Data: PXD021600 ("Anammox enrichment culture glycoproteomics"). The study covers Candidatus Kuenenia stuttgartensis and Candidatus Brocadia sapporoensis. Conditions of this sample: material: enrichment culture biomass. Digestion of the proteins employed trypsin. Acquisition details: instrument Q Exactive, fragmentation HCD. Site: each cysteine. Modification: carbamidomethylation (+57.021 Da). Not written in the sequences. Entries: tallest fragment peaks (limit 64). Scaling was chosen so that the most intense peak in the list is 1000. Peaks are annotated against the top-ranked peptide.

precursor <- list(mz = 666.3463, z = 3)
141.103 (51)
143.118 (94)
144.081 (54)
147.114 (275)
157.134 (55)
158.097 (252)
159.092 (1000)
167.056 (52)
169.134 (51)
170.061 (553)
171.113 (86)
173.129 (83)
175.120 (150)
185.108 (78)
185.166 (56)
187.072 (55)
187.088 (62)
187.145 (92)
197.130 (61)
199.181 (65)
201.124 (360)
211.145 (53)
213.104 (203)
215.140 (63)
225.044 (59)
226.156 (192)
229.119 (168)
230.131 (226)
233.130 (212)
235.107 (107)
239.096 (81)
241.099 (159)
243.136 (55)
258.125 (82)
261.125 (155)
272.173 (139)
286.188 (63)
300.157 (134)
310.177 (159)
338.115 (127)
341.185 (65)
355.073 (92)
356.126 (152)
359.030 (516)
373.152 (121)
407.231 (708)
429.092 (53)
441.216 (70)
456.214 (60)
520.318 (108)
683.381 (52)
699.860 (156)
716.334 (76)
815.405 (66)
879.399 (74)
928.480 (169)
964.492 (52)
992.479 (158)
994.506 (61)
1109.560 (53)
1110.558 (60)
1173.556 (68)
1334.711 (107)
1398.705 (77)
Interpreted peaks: 147.114 = y1+, 159.092 = imm. W, 230.131 = a2+, 258.125 = b2+, 300.157 = ADI internal, 310.177 = y2+, 341.185 = PKD internal, 373.152 = b3+, 407.231 = y3+, 456.214 = PKDD internal, 520.318 = y4+, 683.381 = y5+, 699.860 = y11++, 716.334 = PKDDM(ox)L internal, 1109.560 = y9-CH4SO+, 1110.558 = y9-CH4SO+ iso1, 1173.556 = y9+, 1334.711 = y11-CH4SO+, 1398.705 = y11+
ID: WADILPKDDM(ox)LYLPYK
ID confidence: confident
PTMs: oxidation on M10
Monoisotopic mass: 1996.0016 Da
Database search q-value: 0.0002
Protein: Hypothetical (Triheme) protein (KsCSTR_28140, Q1Q0T9)
Location: 218-233
Observed mass: 1996.017 Da